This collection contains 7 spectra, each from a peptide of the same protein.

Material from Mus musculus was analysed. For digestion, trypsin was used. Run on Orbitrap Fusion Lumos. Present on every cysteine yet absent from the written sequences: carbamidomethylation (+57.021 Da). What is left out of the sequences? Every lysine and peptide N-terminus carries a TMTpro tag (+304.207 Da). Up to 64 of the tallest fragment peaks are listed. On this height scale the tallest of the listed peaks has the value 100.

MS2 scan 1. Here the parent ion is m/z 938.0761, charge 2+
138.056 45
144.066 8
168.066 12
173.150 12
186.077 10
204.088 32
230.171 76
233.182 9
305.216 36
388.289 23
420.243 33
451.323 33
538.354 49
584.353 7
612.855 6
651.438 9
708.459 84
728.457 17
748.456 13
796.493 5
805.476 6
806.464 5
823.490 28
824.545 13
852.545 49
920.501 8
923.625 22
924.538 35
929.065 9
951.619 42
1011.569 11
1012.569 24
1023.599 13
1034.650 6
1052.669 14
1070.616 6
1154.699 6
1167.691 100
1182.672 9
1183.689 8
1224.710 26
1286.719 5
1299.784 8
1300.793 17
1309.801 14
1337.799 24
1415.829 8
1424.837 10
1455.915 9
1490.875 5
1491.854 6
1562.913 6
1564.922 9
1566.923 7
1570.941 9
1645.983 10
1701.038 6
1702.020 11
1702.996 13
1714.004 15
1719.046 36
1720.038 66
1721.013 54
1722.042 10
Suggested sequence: DKVTDGISK, 99%
Peaks accounted for:
1167.691 → b(5)
708.459 → y(4)
538.354 → y(2)
852.545 → b(2)
951.619 → b(3)
305.216 → tag ion
924.538 → y(6)
420.243 → b(1)
451.323 → y(1)
823.490 → y(5)
1224.710 → b(6)
1337.799 → b(7)
923.625 → a(3)
728.457 → y(8)(2+)
1309.801 → a(7)
1052.669 → b(4)
824.545 → a(2)
748.456 → int(KVTD)
1023.599 → y(7)
1424.837 → b(8)
929.065 → parent-18(2+)
651.438 → y(3)
1455.915 → y(8)
584.353 → b(5)(2+)
805.476 → y(5)-18
612.855 → b(6)(2+)
1034.650 → b(4)-18
806.464 → y(5)-17

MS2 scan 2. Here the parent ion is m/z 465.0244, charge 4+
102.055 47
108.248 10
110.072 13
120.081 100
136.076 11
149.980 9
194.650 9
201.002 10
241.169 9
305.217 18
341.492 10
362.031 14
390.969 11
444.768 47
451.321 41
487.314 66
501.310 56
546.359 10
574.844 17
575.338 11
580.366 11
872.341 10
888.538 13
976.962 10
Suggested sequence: REIQGLFEEK, 99%
Peaks accounted for:
120.081 → imm. F
501.310 → b(6)(2+)
102.055 → imm. E
444.768 → b(5)(2+)
451.321 → y(1)
305.217 → tag ion
574.844 → b(7)(2+)
580.366 → y(2)

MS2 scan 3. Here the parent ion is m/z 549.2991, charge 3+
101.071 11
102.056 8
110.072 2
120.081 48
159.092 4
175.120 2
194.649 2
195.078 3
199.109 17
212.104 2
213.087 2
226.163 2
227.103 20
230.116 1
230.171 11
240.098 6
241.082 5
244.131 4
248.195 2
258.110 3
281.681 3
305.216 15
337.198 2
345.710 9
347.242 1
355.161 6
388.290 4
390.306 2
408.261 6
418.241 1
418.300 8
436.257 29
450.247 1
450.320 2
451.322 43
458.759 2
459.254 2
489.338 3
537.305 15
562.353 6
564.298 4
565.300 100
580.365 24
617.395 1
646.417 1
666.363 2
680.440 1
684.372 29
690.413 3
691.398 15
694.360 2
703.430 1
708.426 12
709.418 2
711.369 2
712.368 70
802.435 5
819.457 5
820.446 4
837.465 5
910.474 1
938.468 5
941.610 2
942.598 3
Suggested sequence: MEFPEQEK, 99%
Peaks accounted for:
565.300 → b(2)
712.368 → b(3)
120.081 → imm. F
451.322 → y(1)
684.372 → a(3)
436.257 → b(1)
580.365 → y(2)
227.103 → int(PE)
199.109 → int(PE-28)
537.305 → a(2)
691.398 → y(3)-17
305.216 → tag ion
708.426 → y(3)
101.071 → imm. Q
345.710 → y(3)-18(2+)
102.056 → imm. E
408.261 → a(1)
562.353 → y(2)-18
355.161 → int(PEQ)
240.098 → int(EQ-18)
837.465 → y(4)
819.457 → y(4)-18
938.468 → b(5)
820.446 → y(4)-17
690.413 → y(3)-18
258.110 → int(EQ)
281.681 → y(2)-18(2+)
226.163 → y(1)(2+)
694.360 → b(3)-18
459.254 → y(5)-17(2+)
458.759 → y(5)-18(2+)
910.474 → a(5)
230.116 → int(EQ-28)

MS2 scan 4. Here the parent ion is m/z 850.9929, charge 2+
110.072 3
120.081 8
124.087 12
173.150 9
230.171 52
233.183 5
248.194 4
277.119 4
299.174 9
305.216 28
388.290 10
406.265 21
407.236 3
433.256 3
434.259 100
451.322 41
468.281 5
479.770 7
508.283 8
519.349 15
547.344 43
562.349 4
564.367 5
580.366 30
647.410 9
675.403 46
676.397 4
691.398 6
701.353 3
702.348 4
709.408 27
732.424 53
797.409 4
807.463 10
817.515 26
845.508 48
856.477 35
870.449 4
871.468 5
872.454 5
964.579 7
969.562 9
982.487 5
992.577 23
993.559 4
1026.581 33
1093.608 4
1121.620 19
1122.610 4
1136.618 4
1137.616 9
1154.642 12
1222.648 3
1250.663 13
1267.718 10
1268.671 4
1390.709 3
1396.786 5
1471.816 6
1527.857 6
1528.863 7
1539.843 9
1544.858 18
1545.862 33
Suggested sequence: EIQGLFEEK, 99%
Peaks accounted for:
434.259 → b(1)
732.424 → b(4)
845.508 → b(5)
675.403 → b(3)
547.344 → b(2)
451.322 → y(1)
856.477 → y(4)
1026.581 → y(6)
580.366 → y(2)
305.216 → tag ion
709.408 → y(3)
817.515 → a(5)
992.577 → b(6)
406.265 → a(1)
1121.620 → b(7)
519.349 → a(2)
1250.663 → b(8)
1154.642 → y(7)
1267.718 → y(8)
647.410 → a(3)
969.562 → y(5)
299.174 → int(IQG)
1137.616 → y(7)-17
120.081 → imm. F
964.579 → a(6)
691.398 → y(3)-18
277.119 → int(FE)
562.349 → y(2)-18

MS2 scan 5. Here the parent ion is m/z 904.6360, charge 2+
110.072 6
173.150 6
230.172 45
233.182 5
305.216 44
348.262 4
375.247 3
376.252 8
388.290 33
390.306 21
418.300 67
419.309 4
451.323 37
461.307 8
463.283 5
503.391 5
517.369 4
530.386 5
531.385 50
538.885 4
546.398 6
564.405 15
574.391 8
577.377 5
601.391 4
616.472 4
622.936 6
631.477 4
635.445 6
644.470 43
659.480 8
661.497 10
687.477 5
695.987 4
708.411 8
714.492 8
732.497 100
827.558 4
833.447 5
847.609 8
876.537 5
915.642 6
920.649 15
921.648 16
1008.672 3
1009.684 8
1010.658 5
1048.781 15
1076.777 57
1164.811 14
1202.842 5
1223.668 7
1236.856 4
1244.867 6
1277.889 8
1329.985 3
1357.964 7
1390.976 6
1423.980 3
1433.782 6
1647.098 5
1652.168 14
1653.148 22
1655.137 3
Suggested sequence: LILKPAIK, 99%
Peaks accounted for:
732.497 → y(4)
418.300 → b(1)
1076.777 → b(4)
531.385 → b(2)
305.216 → tag ion
644.470 → b(3)
451.323 → y(1)
390.306 → a(1)
1048.781 → a(4)
564.405 → y(2)
1164.811 → y(5)
714.492 → y(4)-18
1277.889 → y(6)
574.391 → y(5)-17(2+)
659.480 → int(ILK)
1357.964 → b(7)
622.936 → b(6)(2+)
1244.867 → b(6)
635.445 → y(3)
1390.976 → y(7)
546.398 → y(2)-18
503.391 → a(2)
687.477 → y(7)-17(2+)
538.885 → b(4)(2+)
695.987 → y(7)(2+)
616.472 → a(3)

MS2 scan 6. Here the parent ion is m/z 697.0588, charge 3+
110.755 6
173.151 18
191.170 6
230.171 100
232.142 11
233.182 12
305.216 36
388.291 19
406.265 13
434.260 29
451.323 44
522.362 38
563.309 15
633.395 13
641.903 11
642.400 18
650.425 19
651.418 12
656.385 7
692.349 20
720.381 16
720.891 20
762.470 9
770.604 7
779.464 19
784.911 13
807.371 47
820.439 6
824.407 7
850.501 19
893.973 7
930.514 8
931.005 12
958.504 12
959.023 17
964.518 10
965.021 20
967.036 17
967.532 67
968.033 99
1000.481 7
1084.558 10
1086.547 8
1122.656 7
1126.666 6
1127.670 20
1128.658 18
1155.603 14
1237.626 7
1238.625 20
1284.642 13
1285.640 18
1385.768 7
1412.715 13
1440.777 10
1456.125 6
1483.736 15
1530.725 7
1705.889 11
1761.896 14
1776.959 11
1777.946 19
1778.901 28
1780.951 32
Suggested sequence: EEEDKAEQAK, 99%
Peaks accounted for:
807.371 → b(4)
451.323 → y(1)
522.362 → y(2)
305.216 → tag ion
434.260 → b(1)
692.349 → b(3)
850.501 → y(5)
650.425 → y(3)
779.464 → y(4)
720.381 → b(7)(2+)
563.309 → b(2)
406.265 → a(1)
633.395 → y(3)-17
641.903 → y(6)(2+)

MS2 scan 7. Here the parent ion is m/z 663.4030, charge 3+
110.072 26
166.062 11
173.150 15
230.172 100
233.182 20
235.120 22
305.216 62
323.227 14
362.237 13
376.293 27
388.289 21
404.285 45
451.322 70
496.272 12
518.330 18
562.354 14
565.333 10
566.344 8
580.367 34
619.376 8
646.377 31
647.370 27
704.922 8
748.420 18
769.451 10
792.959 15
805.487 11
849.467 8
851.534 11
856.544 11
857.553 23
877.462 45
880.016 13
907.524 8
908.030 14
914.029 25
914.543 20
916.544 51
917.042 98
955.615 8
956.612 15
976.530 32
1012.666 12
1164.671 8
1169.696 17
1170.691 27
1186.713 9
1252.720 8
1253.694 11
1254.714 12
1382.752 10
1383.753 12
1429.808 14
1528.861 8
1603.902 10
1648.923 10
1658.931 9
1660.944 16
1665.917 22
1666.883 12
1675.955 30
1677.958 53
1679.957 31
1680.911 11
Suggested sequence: VNETEVKEK, 99%
Peaks accounted for:
451.322 → y(1)
305.216 → tag ion
404.285 → b(1)
877.462 → b(5)
580.367 → y(2)
976.530 → b(6)
376.293 → a(1)
647.370 → b(3)
748.420 → b(4)
518.330 → b(2)
792.959 → y(8)(2+)
562.354 → y(2)-18
1012.666 → y(3)
769.451 → b(8)(2+)
704.922 → b(7)(2+)
849.467 → a(5)
619.376 → a(3)

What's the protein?
Microtubule-associated protein 2 (Map2, P20357).